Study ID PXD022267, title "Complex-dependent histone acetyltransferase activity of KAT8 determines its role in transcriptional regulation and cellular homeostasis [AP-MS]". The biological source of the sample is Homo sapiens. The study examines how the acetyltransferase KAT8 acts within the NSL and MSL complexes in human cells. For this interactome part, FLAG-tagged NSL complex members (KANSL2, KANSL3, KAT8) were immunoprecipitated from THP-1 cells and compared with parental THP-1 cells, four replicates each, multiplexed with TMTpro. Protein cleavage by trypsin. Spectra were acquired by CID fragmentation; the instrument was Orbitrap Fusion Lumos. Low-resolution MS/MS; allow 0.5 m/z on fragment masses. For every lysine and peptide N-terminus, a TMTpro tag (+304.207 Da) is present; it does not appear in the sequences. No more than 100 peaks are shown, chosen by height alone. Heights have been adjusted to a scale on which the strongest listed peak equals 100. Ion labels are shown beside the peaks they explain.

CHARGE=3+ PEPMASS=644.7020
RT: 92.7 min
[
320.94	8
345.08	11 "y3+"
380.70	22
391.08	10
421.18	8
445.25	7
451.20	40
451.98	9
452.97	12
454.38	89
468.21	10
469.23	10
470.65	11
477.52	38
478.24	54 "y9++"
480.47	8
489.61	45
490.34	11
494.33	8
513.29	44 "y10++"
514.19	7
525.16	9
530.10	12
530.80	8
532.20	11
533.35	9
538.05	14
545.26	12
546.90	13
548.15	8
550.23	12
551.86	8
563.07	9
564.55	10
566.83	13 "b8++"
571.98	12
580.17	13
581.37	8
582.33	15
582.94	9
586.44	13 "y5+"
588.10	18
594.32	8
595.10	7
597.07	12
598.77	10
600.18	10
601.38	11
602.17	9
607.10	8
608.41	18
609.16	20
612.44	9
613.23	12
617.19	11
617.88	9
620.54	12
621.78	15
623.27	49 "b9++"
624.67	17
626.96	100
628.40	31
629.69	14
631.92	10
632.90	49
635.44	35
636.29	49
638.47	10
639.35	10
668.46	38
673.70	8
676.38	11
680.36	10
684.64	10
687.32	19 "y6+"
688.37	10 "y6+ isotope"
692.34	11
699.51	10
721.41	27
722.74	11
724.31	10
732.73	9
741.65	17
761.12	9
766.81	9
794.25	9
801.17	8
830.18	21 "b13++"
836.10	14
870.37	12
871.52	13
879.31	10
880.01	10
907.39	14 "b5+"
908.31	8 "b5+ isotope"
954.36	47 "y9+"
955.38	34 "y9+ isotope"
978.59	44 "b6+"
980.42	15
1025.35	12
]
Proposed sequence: DLNLM[Oxidation]APGLTIQAVR (confidence 90%)
PTMs: oxidation on M5 | Chemical formula: C78[13C]7H147N21[15N]2O25S | Calculated monoisotopic mass: 1931.0835 Da | Matched intensity: 22% | Bond coverage: 7 of 14 | Protein: Erlin-1 (ERLIN1, O75477) | Location: 157-171 | Species: Homo sapiens | Order not shown by the fragments: D1-M5, P7-G8, I11-Q12, V14-R15